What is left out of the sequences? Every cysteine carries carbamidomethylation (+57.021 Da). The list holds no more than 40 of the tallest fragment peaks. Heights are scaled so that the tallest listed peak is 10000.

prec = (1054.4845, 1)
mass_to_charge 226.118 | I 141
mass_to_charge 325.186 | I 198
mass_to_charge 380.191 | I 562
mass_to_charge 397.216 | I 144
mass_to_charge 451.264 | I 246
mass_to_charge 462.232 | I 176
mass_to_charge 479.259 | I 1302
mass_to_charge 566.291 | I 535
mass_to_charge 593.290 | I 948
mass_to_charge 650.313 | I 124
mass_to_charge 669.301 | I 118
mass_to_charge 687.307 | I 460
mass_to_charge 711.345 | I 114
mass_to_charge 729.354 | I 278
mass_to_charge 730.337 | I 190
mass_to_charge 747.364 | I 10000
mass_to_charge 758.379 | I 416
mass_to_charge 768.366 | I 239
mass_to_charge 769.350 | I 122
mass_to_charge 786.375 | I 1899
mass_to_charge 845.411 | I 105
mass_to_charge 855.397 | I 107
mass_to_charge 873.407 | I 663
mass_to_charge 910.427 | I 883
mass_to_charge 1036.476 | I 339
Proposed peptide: SGYPGPQVSY
Probability correct: 0.99
Mods: none
Chemical formula: C48H67N11O16
Matched intensity: 97%
Bond coverage: 7 of 9
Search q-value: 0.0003
Protein match: Phospholipid scramblase 1 (PLSCR1, O15162)
Residues: 37-46
Precursor neutral mass: 1053.477 Da
Assignments:
internal PQ	226.118
internal PQV	325.186
internal PGPQ	380.191
internal PGPQV	479.259
internal PGPQVS	566.291
y5+	593.290
y6+	650.313
b7-H2O+	669.301
b7+	687.307
y7-H2O+	729.354
y7-NH3+	730.337
y7+	747.364
a8+	758.379
b8-H2O+	768.366
b8-NH3+	769.350
b8+	786.375
a9+	845.411
b9-H2O+	855.397
b9+	873.407
y8+	910.427
p-H2O+	1036.476

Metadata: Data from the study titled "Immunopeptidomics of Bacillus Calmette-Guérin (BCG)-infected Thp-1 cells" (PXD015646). Recorded for this sample: organism: Homo sapiens infected with Mycobacterium bovis BCG; strain: THP-1; material: macrophage-like cells (PMA-differentiated); treatment: infection with BCG-GFP; extract: HLA class I-bound peptides (W6/32 immunoprecipitation); fraction: pooled odd HPLC fractions. Data were acquired on peptides that had not been treated with a protease. Instrument: Orbitrap Fusion Lumos.